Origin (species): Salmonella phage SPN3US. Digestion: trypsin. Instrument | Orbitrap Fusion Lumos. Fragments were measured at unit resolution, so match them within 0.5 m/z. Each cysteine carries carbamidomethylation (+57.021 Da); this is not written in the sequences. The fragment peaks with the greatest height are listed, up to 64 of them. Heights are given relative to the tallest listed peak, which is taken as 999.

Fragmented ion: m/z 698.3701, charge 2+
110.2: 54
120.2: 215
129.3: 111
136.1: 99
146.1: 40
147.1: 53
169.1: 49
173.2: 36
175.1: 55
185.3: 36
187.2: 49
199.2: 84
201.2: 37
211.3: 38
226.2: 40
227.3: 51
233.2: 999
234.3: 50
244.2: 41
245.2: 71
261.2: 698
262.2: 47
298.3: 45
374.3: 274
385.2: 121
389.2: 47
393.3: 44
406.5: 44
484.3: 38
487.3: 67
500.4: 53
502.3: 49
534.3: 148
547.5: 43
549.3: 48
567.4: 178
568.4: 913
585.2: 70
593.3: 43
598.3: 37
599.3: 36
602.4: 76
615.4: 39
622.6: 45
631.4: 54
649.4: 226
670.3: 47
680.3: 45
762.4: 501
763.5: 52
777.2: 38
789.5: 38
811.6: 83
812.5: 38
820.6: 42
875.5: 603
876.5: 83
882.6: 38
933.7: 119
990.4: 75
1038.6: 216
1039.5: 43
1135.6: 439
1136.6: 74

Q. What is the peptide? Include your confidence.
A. FIPYIIDCLNK
Reliability: 0.99
Close rivals: none in contention

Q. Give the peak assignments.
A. 136.1: Imm-Y, 147.1: y1, 233.2: a2, 261.2: y2 or b2, 374.3: y3, 534.3: y4, 568.4: y9²⁺, 631.4: y5-H2O, 649.4: y5, 762.4: y6, 763.5: y6 iso1, 875.5: y7, 876.5: y7 iso1, 1038.6: y8, 1039.5: y8 iso1, 1135.6: y9, 1136.6: y9 iso1

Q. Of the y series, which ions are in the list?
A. y1, y3, y4, y5, y6, y7, y8 and y9.